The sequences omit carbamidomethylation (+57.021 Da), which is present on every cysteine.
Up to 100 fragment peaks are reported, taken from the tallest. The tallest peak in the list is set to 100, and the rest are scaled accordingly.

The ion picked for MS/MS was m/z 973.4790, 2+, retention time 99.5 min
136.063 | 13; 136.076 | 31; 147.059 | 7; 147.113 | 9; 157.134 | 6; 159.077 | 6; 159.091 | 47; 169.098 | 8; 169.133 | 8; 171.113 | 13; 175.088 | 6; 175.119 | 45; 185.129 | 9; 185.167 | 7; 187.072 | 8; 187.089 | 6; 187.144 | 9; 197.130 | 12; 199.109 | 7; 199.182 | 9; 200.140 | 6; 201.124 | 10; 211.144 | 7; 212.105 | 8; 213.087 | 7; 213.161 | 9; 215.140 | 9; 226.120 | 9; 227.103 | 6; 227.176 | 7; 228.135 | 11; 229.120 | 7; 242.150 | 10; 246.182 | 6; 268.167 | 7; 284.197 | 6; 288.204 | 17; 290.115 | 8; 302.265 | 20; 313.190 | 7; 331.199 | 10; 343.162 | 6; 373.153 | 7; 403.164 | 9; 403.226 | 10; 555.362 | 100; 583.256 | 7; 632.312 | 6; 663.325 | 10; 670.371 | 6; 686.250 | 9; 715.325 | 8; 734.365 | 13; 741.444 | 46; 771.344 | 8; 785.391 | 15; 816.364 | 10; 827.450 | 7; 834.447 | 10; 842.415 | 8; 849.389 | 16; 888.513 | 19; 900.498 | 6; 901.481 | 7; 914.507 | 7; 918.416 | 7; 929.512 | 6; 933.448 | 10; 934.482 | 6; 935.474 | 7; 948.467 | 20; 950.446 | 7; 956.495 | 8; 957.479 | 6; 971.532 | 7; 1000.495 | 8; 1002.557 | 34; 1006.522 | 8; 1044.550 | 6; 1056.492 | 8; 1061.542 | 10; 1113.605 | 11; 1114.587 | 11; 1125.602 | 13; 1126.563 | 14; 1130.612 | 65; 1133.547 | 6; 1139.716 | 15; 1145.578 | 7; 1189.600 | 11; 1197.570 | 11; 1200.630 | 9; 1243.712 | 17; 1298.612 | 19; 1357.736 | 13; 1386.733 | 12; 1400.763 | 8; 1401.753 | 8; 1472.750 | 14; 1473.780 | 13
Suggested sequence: ADWTDNIQNFWPAVIR
Confidence: firm
Next best: none found
Monoisotopic mass: 1944.9482 Da
Intensity explained: 40%
Backbone bonds with an ion: 12 of 15
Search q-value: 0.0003
Species: Ectocarpus siliculosus
Neutral mass: 1944.943 Da
Stretches of unproven order: A1-D2, P12-V14
Identified fragments:
* 175.12 = y1
* 288.20 = y2
* 555.36 = y5
* 741.44 = y6
* 888.51 = y7
* 1002.56 = y8
* 1130.61 = y9
* 1243.71 = y10
* 1357.74 = y11
* 1472.75 = y12
* 187.07 = b2
* 373.15 = b3
* 816.36 = b7
* 1113.61 = y9-NH3
* 686.25 = b6-NH3
* 159.08 = a2
* 268.17 = internal-PAV
* 284.20 = internal-AVI
* 343.16 = internal-DNI
* 403.16 = internal-DWT
* 159.09 = imm. W

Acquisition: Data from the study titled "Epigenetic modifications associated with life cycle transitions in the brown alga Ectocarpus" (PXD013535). The origin of the sample is Ectocarpus siliculosus. Sample details: strain: Ec32; material: histones from isolated nuclei; extract: acid-extracted histones, SDS-PAGE gel band, protease digest. The proteins had been digested by trypsin. Mass spectrometer Q Exactive HF-X, fragmentation HCD.